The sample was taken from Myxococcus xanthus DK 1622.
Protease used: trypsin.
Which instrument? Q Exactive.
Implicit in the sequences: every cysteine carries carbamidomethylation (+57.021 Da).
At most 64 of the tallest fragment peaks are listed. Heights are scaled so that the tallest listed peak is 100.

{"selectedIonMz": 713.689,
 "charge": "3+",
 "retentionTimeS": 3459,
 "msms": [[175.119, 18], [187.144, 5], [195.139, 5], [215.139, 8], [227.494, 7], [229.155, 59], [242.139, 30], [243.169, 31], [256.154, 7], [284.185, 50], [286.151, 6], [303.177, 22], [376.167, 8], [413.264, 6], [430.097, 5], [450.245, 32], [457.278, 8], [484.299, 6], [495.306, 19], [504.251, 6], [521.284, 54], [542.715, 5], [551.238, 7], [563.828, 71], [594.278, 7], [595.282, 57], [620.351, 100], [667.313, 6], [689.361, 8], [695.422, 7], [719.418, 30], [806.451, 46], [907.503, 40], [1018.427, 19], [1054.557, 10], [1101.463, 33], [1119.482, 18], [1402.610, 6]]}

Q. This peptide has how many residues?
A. The peptide is 20 residues long.

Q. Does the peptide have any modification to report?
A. No modification to report.

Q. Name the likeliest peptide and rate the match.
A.
#1 MPFPNTNSETLTSVVAFGAR (prob. 99%)

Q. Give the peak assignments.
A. 175.119 [y1] | 187.144 [internal-TL-CO] | 215.139 [internal-TL] | 286.151 [y3-NH3] | 303.177 [y3] | 376.167 [b3] | 450.245 [y4] | 504.251 [y5-NH3] | 521.284 [y5] | 620.351 [y6] | 719.418 [y7] | 806.451 [y8] | 907.503 [y9] | 1018.427 [b9] | 1101.463 [b10-H2O] | 1119.482 [b10]

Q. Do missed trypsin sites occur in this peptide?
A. Count: 0.

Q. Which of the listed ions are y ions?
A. y1, y3, y4, y5, y6, y7, y8 and y9.

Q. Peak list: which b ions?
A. b3, b9 and b10.

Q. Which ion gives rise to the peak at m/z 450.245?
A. You are looking at y4 at m/z 450.245, which corresponds to the last 4 residues (FGAR), charge 1+.